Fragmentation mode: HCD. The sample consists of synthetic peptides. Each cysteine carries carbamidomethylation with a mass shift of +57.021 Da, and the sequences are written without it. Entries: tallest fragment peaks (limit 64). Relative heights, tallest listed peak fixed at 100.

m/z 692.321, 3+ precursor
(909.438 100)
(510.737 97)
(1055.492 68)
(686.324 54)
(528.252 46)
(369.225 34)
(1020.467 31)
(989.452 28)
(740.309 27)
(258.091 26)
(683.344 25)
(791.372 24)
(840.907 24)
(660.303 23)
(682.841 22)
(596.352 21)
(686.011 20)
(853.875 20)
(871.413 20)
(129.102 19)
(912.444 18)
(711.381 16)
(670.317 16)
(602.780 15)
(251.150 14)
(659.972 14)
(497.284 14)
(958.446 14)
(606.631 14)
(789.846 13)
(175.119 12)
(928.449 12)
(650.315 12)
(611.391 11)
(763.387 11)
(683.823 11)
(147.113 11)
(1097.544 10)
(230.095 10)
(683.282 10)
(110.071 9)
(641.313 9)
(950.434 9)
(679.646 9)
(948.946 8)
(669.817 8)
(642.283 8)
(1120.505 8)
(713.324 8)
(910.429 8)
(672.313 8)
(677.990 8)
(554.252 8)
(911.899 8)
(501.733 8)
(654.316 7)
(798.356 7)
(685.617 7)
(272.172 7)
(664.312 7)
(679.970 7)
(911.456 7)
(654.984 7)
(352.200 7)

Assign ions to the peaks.
  110.071 H immonium
  175.119 y1
  230.095 a2
  258.091 b2
  272.172 y2
  352.200 y3-NH3
  369.225 y3
  497.284 y4
  501.733 b9-H2O^2
  510.737 b9^2
  528.252 y9^2
  596.352 y5
  602.780 b11^2
  606.631 y16^3
  650.315 b5
  659.972 y17^3
  660.303 y17^3 isotope
  686.324 p-H2O^3
  711.381 y6
  713.324 y13^2
  740.309 b13^2
  789.846 b14^2
  791.372 y14^2
  840.907 y15^2
  853.875 b15^2
  871.413 y7
  909.438 y16^2
  958.446 y8
  989.452 y17^2
  1020.467 b9
  1055.492 y9

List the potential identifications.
{"PCHVRPTGDPSCDVQPPR": "99%"}